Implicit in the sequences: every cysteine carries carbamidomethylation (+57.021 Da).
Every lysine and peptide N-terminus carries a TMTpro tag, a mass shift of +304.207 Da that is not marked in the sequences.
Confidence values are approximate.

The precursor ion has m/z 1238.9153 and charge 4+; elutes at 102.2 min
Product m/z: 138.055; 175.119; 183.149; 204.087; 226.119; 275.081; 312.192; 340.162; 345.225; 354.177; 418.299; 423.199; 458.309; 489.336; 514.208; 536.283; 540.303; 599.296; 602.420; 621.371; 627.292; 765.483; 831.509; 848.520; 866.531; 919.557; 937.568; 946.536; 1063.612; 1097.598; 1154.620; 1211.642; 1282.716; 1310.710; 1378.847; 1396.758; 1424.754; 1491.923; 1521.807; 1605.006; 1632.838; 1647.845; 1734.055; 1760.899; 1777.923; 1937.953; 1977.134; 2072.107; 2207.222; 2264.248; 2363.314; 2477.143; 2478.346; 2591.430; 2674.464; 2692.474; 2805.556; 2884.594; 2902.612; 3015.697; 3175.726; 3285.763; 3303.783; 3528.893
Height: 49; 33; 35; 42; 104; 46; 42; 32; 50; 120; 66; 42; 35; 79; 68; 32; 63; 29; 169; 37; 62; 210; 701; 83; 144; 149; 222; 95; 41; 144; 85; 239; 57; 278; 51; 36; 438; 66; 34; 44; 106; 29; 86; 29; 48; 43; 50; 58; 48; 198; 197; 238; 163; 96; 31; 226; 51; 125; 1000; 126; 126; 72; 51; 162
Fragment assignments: 175.119 (y1), 226.119 (int(PQ)), 275.081 (int(CGG)), 312.192 (int(PIT)), 340.162 (int(NPQ)), 345.225 (y3), 354.177 (int(PQQ)), 418.299 (b1), 458.309 (y4), 489.336 (b2), 514.208 (int(PQQC)), 540.303 (int(PITLD)), 602.420 (b3), 621.371 (y5), 627.292 (int(PQQCL)), 765.483 (b4), 831.509 (y7), 848.520 (b5-H2O), 866.531 (b5), 919.557 (b6-H2O), 937.568 (b6), 946.536 (y8), 1097.598 (b7), 1154.620 (b8), 1211.642 (b9), 1282.716 (a10), 1310.710 (b10), 1378.847 (y9), 1396.758 (a11), 1424.754 (b11), 1491.923 (y10), 1521.807 (b12), 1605.006 (y11), 1632.838 (b13-NH3), 1734.055 (y12), 1760.899 (b14-NH3), 1777.923 (b14), 1937.953 (b15), 1977.134 (y14), 2207.222 (y16), 2264.248 (y17), 2363.314 (y18), 2478.346 (y19), 2591.430 (y20), 2674.464 (y21-H2O), 2692.474 (y21), 2805.556 (y22), 2884.594 (y23-H2O), 2902.612 (y23), 3015.697 (y24), 3175.726 (y25), 3285.763 (y26-H2O), 3303.783 (y26), 3528.893 (y28)
Interpretation: LALYTACGGVNPQQCLPITLDVGTENEELLKDPLYIGLR [0.99]
Formula: C208[13C]14H361N51[15N]4O67S2 | Error: -0.1 ppm | Share of listed intensity explained: 92% | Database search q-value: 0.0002 | Protein match: NADP-dependent malic enzyme (Me1, P13697) | Protein's organism: Rattus norvegicus

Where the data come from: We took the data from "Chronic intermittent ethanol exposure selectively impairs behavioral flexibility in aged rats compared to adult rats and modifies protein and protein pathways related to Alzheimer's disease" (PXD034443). Sampled organism(s): Rattus norvegicus. Experimental condition: material: hippocampus; time: aged (70 weeks old at start); tmt mix: ethanol gavage and water gavage rats; fraction: 8. Proteins were subjected to digestion with trypsin. Measured on Q Exactive HF.